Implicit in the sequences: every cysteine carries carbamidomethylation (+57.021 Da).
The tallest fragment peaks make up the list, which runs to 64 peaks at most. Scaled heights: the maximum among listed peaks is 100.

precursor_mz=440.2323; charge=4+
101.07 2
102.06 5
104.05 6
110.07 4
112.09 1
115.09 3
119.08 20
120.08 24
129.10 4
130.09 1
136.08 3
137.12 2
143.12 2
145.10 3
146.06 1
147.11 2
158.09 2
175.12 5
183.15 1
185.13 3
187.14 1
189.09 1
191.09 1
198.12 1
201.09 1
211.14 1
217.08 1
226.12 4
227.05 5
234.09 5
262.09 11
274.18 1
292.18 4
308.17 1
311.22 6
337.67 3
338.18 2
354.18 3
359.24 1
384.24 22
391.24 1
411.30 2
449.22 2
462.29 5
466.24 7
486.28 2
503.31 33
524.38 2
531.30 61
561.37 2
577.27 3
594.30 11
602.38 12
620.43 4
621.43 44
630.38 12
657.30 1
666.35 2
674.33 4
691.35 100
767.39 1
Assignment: MSEEK[Label:13C(6)15N(2)]LAEAEAVGLHK[Label:13C(6)15N(2)], probability 25%
Precursor neutral mass: 1756.900 Da
Peak labels: 292.18 = y_2 | 462.29 = y_4 | 561.37 = y_5 | 137.12 = y_1-H2O | 274.18 = y_2-H2O | 191.09 = a_2 | 102.06 = E immonium | 104.05 = M immonium | 110.07 = H immonium

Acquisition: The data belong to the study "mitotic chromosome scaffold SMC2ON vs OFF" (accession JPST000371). Species: Gallus gallus. Sample conditions: material: mitotic chromosome scaffold; silac mix: SMC2 on versus SMC2 off. Peptides were produced with trypsin as the protease. The measurements were made on LTQ Orbitrap Velos.